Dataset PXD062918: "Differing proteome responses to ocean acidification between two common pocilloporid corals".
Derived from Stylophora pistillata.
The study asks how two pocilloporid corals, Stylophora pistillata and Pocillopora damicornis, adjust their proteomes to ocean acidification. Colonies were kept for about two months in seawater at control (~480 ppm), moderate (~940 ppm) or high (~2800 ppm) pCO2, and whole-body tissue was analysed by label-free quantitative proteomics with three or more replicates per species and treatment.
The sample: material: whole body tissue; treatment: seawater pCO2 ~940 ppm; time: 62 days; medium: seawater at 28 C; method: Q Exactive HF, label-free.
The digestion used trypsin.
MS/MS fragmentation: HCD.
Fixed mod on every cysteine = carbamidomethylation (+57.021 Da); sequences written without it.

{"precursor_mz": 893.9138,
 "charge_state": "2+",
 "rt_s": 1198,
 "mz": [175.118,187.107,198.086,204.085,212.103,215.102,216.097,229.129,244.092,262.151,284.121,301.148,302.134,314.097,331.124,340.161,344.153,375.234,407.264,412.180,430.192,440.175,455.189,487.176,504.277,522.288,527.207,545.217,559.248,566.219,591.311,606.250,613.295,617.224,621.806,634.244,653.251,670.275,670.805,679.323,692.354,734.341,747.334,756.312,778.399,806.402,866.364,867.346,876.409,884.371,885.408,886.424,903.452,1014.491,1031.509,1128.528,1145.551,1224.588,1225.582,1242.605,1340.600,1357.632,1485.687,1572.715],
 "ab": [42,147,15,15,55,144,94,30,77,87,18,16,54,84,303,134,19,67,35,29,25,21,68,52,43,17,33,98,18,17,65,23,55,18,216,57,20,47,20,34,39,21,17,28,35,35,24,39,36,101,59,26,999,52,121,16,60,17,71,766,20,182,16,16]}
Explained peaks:
y1	175.118
a2	187.107
internal SQ-H2O	198.086
internal PN	212.103
b2	215.102
internal SQ	216.097
internal QD	244.092
y2	262.151
b3-H2O	284.121
b3	302.134
internal SQD	331.124
internal PNQ	340.161
y3	375.234
b4-H2O	412.180
b4	430.192
internal QDPN	455.189
y4	504.277
b5-H2O	527.207
b5	545.217
y5	591.311
y11-NH3++	613.295
y11++	621.806
y12-NH3++	670.805
y12++	679.323
y6	692.354
y13-H2O++	734.341
b7	756.312
y7	806.402
b8-H2O	866.364
b8-NH3	867.346
b8	884.371
y8-NH3	886.424
y8	903.452
y9-NH3	1014.491
y9	1031.509
y10-NH3	1128.528
y10	1145.551
y11-H2O	1224.588
y11-NH3	1225.582
y11	1242.605
y12-NH3	1340.600
y12	1357.632
y13	1485.687
y14	1572.715
Proposed sequence: DVSQDPNQPNTSEISR, probability 99%
Mods: none
Formula: C71H115N23O31
Mass error: +0.1 ppm
Bond coverage: 14 of 15
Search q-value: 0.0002
Source protein: Cytochrome b-c1 complex subunit Rieske, mitochondrial (Uqcrfs1, A0A2B4SWF3)
Residues: 91-106
Protein's organism: Stylophora pistillata
Order not shown by the fragments: D1-V2